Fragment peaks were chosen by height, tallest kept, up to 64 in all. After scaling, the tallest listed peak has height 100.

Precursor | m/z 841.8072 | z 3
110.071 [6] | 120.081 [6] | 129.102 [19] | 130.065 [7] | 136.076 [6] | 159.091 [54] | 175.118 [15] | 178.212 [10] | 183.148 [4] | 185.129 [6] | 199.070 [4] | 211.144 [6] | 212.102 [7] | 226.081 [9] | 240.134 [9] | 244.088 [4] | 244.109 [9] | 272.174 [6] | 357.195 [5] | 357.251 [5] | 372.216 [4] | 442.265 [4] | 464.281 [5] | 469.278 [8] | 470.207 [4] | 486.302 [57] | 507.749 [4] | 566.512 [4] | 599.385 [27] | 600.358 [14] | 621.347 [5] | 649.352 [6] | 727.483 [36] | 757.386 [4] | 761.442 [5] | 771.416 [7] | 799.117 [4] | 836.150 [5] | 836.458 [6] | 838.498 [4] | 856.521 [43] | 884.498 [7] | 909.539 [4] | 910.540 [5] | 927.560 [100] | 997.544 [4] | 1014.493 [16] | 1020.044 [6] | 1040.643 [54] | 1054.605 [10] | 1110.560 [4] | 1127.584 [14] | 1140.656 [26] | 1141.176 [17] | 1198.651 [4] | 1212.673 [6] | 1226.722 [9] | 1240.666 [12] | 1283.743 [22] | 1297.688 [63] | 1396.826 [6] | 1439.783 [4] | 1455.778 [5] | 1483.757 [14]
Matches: {"ENPFLRQELLGWLAEKLPTLR": "99%"}
Mods: none
Chemical formula: C117H187N31O31
Monoisotopic mass: 2522.4009 Da
Mass error: -0.5 ppm
Intensity explained: 78%
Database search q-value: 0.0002
Precursor neutral mass: 2522.400 Da
Stretches of unproven order: E1-N2, P3-E8, P18-L20
Fragment ions: 120.081 = Imm-F, 159.091 = Imm-W, 175.118 = y1+, 183.148 = int(LP-CO), 185.129 = int(LA), 211.144 = int(LP), 212.102 = int(NP), 226.081 = b2-H2O+, 244.109 = int(GW), 442.265 = int(LAEK), 464.281 = y8++, 469.278 = y4-NH3+, 470.207 = b4-H2O+, 486.302 = y4+, 507.749 = b8++, 599.385 = y5+, 649.352 = b11++, 727.483 = y6+, 771.416 = int(PFLRQE), 856.521 = y7+, 909.539 = y8-H2O+, 910.540 = y8-NH3+, 927.560 = y8+, 1014.493 = b8+, 1040.643 = y9+, 1110.560 = b9-NH3+, 1127.584 = b9+, 1140.656 = y19++, 1212.673 = a10+, 1226.722 = y10+, 1240.666 = b10+, 1283.743 = y11+, 1297.688 = b11+, 1396.826 = y12+, 1455.778 = a12+, 1483.757 = b12+

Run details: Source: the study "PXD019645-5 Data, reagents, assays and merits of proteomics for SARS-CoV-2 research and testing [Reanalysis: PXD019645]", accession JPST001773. Protease for the digest: trypsin. The measurements were made on Orbitrap Fusion Lumos.